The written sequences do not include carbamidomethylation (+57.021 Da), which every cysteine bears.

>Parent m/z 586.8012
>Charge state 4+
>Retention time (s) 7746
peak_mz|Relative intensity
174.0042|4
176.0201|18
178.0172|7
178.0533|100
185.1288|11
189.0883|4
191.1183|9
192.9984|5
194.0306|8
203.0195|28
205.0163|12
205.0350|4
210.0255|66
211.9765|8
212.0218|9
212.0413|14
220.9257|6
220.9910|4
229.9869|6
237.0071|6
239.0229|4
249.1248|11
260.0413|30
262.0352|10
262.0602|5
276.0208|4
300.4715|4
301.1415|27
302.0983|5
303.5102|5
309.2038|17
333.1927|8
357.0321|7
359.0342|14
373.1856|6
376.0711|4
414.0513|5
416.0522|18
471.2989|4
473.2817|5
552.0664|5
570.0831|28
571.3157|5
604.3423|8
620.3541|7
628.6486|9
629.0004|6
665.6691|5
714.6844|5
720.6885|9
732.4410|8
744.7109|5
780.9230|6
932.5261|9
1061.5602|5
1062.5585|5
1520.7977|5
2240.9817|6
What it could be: {"LAFEEGHGVETLEEAKSALWK": "90%"}
Modifications: none; Mass error: +0.4 ppm; Bond coverage: 8 of 20
Peaks accounted for:
mz,ion
333.19,y2
604.34,y5
732.44,y6
932.53,y8
1061.56,y9
780.92,y14²⁺
628.65,y17³⁺
720.69,y19³⁺
185.13,b2
1062.56,y9+i

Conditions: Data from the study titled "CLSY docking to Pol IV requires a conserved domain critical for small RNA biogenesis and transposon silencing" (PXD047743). The sample material stems from Arabidopsis thaliana. Sample conditions: material: flowers, immunoprecipitated. Digestion enzyme: trypsin. For these measurements the instrument was Q Exactive.